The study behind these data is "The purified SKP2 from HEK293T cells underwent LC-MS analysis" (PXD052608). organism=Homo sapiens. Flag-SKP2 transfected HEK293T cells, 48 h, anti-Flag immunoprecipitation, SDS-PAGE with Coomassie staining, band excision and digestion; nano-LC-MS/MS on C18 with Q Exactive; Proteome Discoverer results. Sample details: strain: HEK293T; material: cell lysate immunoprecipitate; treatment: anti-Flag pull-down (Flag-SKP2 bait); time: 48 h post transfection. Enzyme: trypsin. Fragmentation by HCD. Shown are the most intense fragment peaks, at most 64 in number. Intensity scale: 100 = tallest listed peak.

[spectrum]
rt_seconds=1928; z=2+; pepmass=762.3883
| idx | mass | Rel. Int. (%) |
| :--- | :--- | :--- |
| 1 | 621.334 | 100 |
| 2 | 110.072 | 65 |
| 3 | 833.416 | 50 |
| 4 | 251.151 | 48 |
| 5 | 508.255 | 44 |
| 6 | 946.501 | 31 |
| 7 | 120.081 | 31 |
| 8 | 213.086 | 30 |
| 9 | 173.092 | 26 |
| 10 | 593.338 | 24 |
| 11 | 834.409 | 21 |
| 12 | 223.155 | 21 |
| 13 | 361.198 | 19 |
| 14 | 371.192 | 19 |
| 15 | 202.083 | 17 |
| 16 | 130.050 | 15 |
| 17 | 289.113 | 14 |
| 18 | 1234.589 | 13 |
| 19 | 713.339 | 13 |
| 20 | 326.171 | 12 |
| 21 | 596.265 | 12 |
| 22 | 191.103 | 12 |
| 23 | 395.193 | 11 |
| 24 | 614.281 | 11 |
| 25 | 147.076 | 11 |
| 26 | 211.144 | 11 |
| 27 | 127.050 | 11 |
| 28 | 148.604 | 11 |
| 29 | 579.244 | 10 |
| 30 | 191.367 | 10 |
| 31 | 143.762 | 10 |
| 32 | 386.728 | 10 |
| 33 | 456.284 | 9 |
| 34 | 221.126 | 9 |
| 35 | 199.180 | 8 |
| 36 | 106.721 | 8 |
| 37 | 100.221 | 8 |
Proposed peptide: HLQEIPDLSSNVAT (99%)
Elemental formula: C65H106N18O24; Precursor error: -0.5 ppm; Bond coverage: 6 of 13; From protein: S-phase kinase-associated protein 2 (SKP2, Q13309); Protein positions: 5-18; Neutral mass: 1522.762 Da
Assignments: 110.072 (immonium H); 173.092 (y2-H2O); 191.103 (y2); 202.083 (SN internal); 211.144 (IP internal); 213.086 (PD internal); 223.155 (a2); 251.151 (b2); 289.113 (SSN internal); 326.171 (IPD internal); 361.198 (b3-H2O); 371.192 (LQE internal); 508.255 (b4); 593.338 (a5); 614.281 (PDLSSN internal); 621.334 (b5); 833.416 (b7); 946.501 (b8)